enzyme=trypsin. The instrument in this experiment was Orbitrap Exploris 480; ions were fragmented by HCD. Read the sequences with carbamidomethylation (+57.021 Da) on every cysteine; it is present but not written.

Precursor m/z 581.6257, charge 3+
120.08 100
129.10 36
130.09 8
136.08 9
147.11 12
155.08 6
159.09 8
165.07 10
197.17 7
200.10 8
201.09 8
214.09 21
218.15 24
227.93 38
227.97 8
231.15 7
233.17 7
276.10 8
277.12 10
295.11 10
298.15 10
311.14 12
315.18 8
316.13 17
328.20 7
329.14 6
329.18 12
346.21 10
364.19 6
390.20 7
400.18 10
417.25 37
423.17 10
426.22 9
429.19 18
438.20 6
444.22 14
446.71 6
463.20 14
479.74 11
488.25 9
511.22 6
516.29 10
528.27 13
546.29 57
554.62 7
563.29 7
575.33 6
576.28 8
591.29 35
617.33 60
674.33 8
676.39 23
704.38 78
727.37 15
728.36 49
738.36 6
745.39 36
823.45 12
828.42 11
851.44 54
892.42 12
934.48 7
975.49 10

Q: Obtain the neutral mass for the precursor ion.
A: 1741.855 Da, found by subtracting 1.00728 from the m/z and multiplying the difference by 3.

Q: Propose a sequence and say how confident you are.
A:
#1 KWEFIFM[Oxidation]QAEAQAK | 99%

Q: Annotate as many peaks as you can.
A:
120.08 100 immonium F
129.10 36 y1-H2O
130.09 8 y1-NH3
136.08 9 ?
147.11 12 y1
155.08 6 ?
159.09 8 immonium W
165.07 10 ?
197.17 7 ?
200.10 8 int(QA)
201.09 8 int(AE)
214.09 21 ?
218.15 24 y2
227.93 38 ?
227.97 8 ?
231.15 7 ?
233.17 7 ?
276.10 8 int(M[Oxidation]Q)
277.12 10 int(EF)
295.11 10 int(FM[Oxidation])
298.15 10 b2-NH3
311.14 12 ?
315.18 8 b2
316.13 17 int(WE)
328.20 7 y3-H2O
329.14 6 ?
329.18 12 y3-NH3
346.21 10 y3
364.19 6 y7-H2O++
390.20 7 int(EFI)
400.18 10 int(QAEA)
417.25 37 y4
423.17 10 int(FM[Oxidation]Q)
426.22 9 b3-H2O
429.19 18 ?
438.20 6 y8-NH3++
444.22 14 b3
446.71 6 y8++
463.20 14 int(WEF)
479.74 11 ?
488.25 9 ?
511.22 6 ?
516.29 10 ?
528.27 13 ?
546.29 57 y5
554.62 7 ?
563.29 7 ?
575.33 6 ?
576.28 8 int(WEFI)
591.29 35 b4
617.33 60 y6
674.33 8 ?
676.39 23 a5
704.38 78 b5
727.37 15 y7-H2O
728.36 49 y7-NH3
738.36 6 ?
745.39 36 y7
823.45 12 a6
828.42 11 y8-CH4SO
851.44 54 b6
892.42 12 y8
934.48 7 b7-CH4SO
975.49 10 y9-CH4SO

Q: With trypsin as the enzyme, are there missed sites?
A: 1 missed, following K1.

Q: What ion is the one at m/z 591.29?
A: m/z: 591.29 | Ion: b4 | Description: the first 4 residues (KWEF), charge 1+

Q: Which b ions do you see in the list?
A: b2, b3, b4, b5 and b6.

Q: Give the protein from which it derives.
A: Regulator of G-protein signaling 7 (Rgs7, O54829, Mus musculus), residues 163 to 176; it is shared, with other genes numbering 2.